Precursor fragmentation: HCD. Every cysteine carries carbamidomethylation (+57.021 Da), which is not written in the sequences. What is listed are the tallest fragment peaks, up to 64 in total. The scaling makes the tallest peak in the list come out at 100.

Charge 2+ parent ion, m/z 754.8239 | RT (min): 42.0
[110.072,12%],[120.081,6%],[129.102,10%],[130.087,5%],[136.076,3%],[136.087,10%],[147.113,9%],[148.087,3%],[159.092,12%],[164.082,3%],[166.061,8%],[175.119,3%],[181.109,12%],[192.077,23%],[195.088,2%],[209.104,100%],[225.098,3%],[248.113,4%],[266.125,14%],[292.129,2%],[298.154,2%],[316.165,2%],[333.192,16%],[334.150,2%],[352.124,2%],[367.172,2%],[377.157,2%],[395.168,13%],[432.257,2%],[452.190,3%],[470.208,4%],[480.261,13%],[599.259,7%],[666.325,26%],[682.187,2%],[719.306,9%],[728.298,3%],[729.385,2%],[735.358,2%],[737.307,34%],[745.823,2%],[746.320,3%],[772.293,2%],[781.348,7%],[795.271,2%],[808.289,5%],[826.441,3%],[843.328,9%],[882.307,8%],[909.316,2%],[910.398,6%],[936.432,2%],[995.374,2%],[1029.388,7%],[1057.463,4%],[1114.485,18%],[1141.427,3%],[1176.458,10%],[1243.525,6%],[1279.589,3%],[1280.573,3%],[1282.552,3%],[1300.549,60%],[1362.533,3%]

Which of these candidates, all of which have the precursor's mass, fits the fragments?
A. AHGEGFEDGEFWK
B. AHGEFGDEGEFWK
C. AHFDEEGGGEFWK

Answer: A, AHGEGFEDGEFWK. b and y ions matched in the spectrum: 21 for A, 17 for B and 11 for C.

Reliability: 99%
Fragment ions: 209.10 b2+, 1300.55 y11+, 666.33 y5+, 1114.49 y9+, 333.19 y2+, 266.13 b3+, 395.17 b4+, 480.26 y3+, 181.11 a2+, 110.07 immonium H, 159.09 immonium W, 1176.46 b11+, 129.10 y1-H2O+, 719.31 y12++, 843.33 b8+, 147.11 y1+, 781.35 y6+, 599.26 b6+, 1029.39 b10+, 910.40 y7+, 1243.53 y10+, 120.08 immonium F, 130.09 y1-NH3+, 1057.46 y8+, 248.11 b3-H2O+, 452.19 b5+, 728.30 b7+, 1362.53 b12+, 746.32 parent-NH3++, 195.09 HG internal, 367.17 a4+, 745.82 parent-H2O++, 316.17 y2-NH3+, 377.16 b4-H2O+